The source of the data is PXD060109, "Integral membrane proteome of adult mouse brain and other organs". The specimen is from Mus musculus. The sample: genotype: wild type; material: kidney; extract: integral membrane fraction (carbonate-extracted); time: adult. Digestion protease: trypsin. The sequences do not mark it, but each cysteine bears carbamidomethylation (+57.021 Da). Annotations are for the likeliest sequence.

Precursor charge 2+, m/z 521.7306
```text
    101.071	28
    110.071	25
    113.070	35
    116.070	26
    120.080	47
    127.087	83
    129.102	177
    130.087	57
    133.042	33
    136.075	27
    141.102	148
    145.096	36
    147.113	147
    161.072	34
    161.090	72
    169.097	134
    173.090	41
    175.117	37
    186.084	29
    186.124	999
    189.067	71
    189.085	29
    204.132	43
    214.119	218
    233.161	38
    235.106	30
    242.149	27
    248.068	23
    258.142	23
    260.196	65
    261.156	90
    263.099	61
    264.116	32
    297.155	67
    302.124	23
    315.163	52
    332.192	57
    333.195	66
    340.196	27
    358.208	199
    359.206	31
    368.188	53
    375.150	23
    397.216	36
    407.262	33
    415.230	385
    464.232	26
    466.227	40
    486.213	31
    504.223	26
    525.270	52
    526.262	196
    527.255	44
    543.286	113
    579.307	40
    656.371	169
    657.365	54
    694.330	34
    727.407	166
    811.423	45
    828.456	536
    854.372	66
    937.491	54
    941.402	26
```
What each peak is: {"y1": 147.113, "y4": 466.227, "y5": 579.307, "y6": 694.330, "y7": 854.372, "y8": 941.402, "b2": 189.085, "y1-H2O": 129.102, "y1-NH3": 130.087, "a2": 161.090, "imm C(cam)": 133.042}
Potential peptides:
  TSCDLSTMK [fairly confident]
Precursor error: -0.4 ppm
Explained intensity: 13%
Taxon: Mus musculus
Observed mass: 1041.447 Da